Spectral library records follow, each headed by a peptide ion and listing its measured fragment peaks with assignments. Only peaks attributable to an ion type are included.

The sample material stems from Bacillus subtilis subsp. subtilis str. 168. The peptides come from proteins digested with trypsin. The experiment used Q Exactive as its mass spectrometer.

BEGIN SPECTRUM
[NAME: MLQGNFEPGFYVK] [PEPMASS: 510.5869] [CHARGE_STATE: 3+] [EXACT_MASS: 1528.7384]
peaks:
101.072	5.0 imm Q
102.055	28.7 imm E
104.053	4.6 imm M
120.081	100.0 imm F
127.087	2.3 internal PG-CO
129.102	7.9 y1-H2O
130.087	7.2 y1-NH3
136.076	8.1 imm Y
147.113	10.1 y1
155.082	11.5 internal PG
205.099	1.2 internal GF
217.137	13.7 a2
242.151	1.2 internal LQ
245.132	5.4 b2
246.181	4.9 y2
249.123	1.3 internal FE-CO
277.120	2.9 internal FE
300.131	3.2 internal QGN
302.150	21.0 internal PGF
311.140	2.6 internal FY
319.143	2.7 internal GNF
368.160	3.0 internal GFY
373.190	2.6 b3
409.244	3.6 y3
465.215	18.8 internal PGFY
544.257	3.5 b5
556.311	1.3 y4
564.281	5.7 internal PGFYV
613.334	6.8 y5
674.299	1.9 b6-NH3
691.327	4.1 b6
710.389	44.1 y6
821.420	2.3 y7-H2O
END SPECTRUM
Match probability: 99%